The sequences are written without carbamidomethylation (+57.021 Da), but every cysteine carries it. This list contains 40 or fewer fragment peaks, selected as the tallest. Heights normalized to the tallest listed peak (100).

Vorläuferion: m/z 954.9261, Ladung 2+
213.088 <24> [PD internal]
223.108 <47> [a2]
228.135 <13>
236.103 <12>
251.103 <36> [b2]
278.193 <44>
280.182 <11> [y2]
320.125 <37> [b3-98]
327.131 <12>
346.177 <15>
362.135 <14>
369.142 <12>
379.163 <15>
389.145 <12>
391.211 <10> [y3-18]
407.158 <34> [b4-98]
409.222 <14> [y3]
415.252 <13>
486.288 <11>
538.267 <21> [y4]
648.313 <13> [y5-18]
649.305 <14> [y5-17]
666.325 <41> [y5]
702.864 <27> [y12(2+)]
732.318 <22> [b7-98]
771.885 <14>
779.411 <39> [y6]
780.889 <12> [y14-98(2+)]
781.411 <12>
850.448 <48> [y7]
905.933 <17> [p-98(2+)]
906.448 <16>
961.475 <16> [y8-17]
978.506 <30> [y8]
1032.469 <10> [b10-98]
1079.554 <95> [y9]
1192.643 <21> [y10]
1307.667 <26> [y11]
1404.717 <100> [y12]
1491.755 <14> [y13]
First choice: SYS(ph)SPDITQAIQEEEK(+4) [likely, 80%]; alternatively SYSS(ph)PDITQAIQEEEK(+4) [unlikely, 20%]
Positional isomers that this scan does not fully resolve.
Protein: Ubiquitin carboxyl-terminal hydrolase 8 (USP8, P40818)
Neutral mass: 1907.838 Da

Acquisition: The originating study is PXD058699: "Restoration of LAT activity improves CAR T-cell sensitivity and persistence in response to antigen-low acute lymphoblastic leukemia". Sample from Homo sapiens. The sample: strain: Jurkat (CD22BBz CAR clone) co-incubated with NALM6; material: cells; time: 15 min co-incubation; extract: phosphopeptides (TiO2 and Fe-NTA enrichment); fraction: high pH fraction 6. The enzyme used for digestion was trypsin. The spectra come from Q Exactive HF-X, and fragmentation was by HCD.